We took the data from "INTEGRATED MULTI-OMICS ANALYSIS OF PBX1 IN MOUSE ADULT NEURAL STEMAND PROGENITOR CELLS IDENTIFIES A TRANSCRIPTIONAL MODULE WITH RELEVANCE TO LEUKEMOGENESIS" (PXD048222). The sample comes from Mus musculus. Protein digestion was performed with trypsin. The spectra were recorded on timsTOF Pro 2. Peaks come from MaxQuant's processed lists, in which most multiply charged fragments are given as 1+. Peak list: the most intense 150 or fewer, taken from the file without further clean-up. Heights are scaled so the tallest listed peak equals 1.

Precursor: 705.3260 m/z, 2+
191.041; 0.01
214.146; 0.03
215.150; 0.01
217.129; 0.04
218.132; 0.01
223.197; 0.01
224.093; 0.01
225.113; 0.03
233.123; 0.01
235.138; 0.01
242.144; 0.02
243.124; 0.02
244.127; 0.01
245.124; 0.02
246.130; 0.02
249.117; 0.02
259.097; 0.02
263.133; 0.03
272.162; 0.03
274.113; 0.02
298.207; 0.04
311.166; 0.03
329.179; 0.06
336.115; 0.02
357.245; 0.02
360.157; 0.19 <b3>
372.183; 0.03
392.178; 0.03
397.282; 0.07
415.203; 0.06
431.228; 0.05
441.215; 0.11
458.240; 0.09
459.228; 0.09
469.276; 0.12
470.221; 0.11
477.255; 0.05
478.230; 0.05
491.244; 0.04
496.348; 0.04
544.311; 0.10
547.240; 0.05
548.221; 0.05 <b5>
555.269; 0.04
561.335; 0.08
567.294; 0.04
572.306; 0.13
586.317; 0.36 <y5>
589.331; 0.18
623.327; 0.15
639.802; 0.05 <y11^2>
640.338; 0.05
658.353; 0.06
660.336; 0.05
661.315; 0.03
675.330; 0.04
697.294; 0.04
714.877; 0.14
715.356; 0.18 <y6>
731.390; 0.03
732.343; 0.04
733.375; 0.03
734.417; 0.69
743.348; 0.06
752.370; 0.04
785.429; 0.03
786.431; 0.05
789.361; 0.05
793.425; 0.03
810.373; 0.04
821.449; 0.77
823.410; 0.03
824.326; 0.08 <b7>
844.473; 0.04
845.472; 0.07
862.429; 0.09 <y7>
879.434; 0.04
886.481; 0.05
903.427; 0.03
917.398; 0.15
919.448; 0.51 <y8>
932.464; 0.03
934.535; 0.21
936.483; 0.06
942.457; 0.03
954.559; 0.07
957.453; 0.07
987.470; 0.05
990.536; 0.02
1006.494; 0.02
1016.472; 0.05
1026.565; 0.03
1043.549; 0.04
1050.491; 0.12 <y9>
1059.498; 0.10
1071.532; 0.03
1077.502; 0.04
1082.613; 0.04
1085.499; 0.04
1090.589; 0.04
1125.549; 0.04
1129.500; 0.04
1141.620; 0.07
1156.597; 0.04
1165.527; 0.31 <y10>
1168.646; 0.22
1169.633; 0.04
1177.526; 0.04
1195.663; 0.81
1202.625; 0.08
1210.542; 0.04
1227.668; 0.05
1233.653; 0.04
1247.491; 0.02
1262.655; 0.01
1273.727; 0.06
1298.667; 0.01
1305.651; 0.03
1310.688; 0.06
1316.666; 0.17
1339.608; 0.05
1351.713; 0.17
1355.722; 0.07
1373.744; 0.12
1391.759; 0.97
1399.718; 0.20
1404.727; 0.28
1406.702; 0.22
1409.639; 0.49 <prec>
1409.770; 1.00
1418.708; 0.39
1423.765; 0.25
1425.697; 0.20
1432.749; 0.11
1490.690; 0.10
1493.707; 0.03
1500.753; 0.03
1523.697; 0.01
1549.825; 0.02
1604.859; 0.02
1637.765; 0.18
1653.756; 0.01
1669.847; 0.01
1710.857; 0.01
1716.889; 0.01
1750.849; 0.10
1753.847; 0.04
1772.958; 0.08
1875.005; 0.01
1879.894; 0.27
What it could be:
1) MIDMGFEPDVQK (90%)
Chemical formula: C61H96N14O20S2 | Theoretical neutral mass: 1408.6367 Da | Mass error: +0.5 ppm | Bonds covered: 7 of 11 | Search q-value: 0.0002 | Protein match: Probable ATP-dependent RNA helicase DDX23 (Ddx23, D3Z0M9) | Residues: 553-564 | Order taken from the database: P8-K12